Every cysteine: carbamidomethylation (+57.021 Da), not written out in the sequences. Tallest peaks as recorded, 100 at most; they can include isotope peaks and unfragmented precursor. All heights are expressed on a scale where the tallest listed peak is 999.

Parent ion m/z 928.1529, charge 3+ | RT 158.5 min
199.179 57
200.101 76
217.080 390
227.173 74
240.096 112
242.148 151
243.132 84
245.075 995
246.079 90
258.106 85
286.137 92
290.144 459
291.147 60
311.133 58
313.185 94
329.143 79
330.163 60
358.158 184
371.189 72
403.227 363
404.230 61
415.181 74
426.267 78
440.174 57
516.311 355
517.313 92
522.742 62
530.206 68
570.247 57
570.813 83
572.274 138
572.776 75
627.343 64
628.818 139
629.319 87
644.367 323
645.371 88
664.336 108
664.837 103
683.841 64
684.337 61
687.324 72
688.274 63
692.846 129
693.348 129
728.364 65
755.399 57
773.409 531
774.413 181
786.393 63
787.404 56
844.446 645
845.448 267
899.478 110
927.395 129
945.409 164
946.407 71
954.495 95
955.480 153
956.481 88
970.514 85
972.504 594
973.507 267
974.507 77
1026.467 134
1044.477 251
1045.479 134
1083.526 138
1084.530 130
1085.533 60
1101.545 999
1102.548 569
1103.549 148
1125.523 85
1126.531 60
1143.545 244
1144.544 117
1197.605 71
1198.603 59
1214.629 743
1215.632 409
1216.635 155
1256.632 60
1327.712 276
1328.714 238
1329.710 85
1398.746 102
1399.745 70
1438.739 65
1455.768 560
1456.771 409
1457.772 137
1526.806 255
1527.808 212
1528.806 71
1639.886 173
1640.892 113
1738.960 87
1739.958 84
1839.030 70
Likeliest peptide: DEIGDGTTGVVVLAGALLEQAEQLLDR
Match probability: 0.99
Elemental formula: C119H200N32O44 | Theoretical neutral mass: 2781.4396 Da | Precursor error: -1.0 ppm | Explained intensity: 88% | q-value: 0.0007 | Protein: T-complex protein 1 subunit epsilon (CCT5, A0A671XH78) | Residues: 100-126 | Measured neutral mass: 2781.437 Da | Peptide ends: one end was not made by the enzyme | Order not fixed by the main ion series: D1-E2, G6-T7, T8-V10, D26-R27
Annotated peaks: 1101.545 (y9) | 245.075 (b2) | 1214.629 (y10) | 844.446 (y7) | 972.504 (y8) | 1102.548 (y9 13C) | 1455.768 (y13) | 773.409 (y6) | 290.144 (y2) | 1456.771 (y13 13C) | 1215.632 (y10 13C) | 217.080 (a2) | 403.227 (y3) | 516.311 (y4) | 644.367 (y5) | 1327.712 (y11) | 845.448 (y7 13C) | 973.507 (y8 13C) | 1526.806 (y14) | 1044.477 (b11) | 1143.545 (b12) | 1328.714 (y11 13C) | 1527.808 (y14 13C) | 358.158 (b3) | 774.413 (y6 13C) | 1639.886 (y15) | 945.409 (b10) | 1216.635 (y10 13C2) | 955.480 (y8-NH3) | 242.148 (int. QL) | 1103.549 (y9 13C2) | 1083.526 (y9-H2O) | 1457.772 (y13 13C2) | 1045.479 (b11 13C) | 1026.467 (b11-H2O) | 1084.530 (y9-H2O 13C) | 1144.544 (b12 13C) | 1640.892 (y15 13C) | 240.096 (int. EQ-H2O) | 1398.746 (y12) | 954.495 (y8-H2O) | 313.185 (int. LAGA) | 517.313 (y4 13C) | 286.137 (int. IGD) | 246.079 (b2 13C) | 956.481 (y8-NH3 13C) | 645.371 (y5 13C) | 1738.960 (y16) | 258.106 (int. EQ) | 1329.710 (y11 13C2) | 1739.958 (y16 13C) | 243.132 (int. EI) | 329.143 (int. EQA) | 974.507 (y8 13C2) | 200.101 (int. QA) | 227.173 (int. LL) | 415.181 (b4) | 371.189 (int. LEQ) | 1197.605 (y10-NH3) | 946.407 (b10 13C) | 1528.806 (y14 13C2) | 1399.745 (y12 13C) | 530.206 (b5) | 1438.739 (y13-NH3) | 627.343 (y5-NH3) | 688.274 (b7) | 404.230 (y3 13C) | 291.147 (y2 13C) | 1256.632 (b13) | 1085.533 (y9-H2O 13C2) | 330.163 (a3) | 1198.603 (y10-NH3 13C) | 311.133 (int. EQA-H2O) | 199.179 (int. LL-CO) | 755.399 (y6-H2O)

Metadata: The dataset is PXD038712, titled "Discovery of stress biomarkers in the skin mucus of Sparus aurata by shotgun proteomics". Organism: Sparus aurata. Sample details: material: skin mucus; treatment: hypoxia. Cleavage enzyme: trypsin. Source instrument: Q Exactive.